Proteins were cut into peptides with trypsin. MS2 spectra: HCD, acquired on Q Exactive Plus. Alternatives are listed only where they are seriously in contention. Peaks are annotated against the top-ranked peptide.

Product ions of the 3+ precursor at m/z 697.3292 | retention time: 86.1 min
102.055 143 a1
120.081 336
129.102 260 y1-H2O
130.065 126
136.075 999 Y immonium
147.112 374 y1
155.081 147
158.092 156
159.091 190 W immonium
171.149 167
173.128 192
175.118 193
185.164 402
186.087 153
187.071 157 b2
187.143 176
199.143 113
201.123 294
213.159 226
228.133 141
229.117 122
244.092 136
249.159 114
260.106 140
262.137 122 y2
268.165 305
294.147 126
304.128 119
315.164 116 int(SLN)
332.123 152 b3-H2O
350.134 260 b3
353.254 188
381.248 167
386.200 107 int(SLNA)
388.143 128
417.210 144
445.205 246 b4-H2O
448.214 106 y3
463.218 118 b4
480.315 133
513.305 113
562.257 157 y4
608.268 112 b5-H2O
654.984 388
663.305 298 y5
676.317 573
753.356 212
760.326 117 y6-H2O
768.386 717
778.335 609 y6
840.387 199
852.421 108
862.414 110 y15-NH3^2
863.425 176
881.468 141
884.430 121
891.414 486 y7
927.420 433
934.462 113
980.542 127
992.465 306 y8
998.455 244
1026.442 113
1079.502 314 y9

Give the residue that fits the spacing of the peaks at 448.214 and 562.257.
gap=114.043; residue=asparagine (N); residue mass=114.043

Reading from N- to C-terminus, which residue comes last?
K, lysine.

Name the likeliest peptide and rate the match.
EGYLYSLNASTLDTNWDK
Match probability: 0.99

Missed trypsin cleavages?
There are none.

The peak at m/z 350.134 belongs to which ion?
m/z 350.134 = b3; the first 3 residues (EGY), charge 1+.

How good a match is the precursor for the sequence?
The deviation from the calculated m/z of 697.3286 is +0.8 ppm.